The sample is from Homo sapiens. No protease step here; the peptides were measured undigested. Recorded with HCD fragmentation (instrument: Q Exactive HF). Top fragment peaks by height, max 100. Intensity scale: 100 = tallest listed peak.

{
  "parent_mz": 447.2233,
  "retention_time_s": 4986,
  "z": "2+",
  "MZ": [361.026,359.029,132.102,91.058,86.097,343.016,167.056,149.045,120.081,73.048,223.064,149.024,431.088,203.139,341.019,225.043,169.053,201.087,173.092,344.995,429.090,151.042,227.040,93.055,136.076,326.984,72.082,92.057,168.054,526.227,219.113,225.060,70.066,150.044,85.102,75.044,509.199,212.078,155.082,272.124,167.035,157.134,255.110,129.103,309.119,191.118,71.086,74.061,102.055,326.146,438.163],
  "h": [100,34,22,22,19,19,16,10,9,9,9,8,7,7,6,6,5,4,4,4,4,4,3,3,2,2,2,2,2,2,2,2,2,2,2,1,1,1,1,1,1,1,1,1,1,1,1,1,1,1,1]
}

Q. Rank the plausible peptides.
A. AEANGTFAL
Confidence: very strong, 98%

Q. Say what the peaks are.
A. immonium T 74.061; immonium L/I 86.097; immonium E 102.055; immonium F 120.081; y1 132.102; a2 173.092; b2 201.087; y2 203.139; b3 272.124; b6-H2O 526.227

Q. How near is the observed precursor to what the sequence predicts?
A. Against the calculated m/z of 447.2218, the error is +3.4 ppm.

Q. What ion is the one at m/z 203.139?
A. m/z 203.139 is labelled y2, which refers to the last 2 residues (AL), charge 1+.

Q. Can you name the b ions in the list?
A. b2 and b3.

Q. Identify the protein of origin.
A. Serpin B6 (SERPINB6, P35237), residues 5 to 13.